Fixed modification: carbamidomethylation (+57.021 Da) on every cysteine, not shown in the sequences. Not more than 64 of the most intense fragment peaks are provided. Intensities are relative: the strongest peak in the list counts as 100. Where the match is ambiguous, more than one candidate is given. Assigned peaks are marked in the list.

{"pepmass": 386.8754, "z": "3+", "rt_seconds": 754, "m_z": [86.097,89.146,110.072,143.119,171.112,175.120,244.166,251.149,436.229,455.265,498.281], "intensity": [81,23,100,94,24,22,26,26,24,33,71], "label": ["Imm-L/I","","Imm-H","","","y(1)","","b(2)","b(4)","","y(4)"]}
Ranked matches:
1. HLQGAGPSVHR	90%
PTMs: none
Elemental formula: C49H79N19O14
Calculated mass: 1157.6054 Da
Intensity explained: 62%
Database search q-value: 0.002
Observed mass: 1157.604 Da

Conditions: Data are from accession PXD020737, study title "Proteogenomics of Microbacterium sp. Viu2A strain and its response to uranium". Sample from Microbacterium sp. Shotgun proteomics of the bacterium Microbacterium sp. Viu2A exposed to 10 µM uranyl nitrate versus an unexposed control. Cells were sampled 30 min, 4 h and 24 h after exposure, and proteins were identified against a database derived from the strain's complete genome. Sample conditions: strain: Viu2A. Peptides were produced with trypsin as the protease. Mass spectrometer: Q Exactive HF.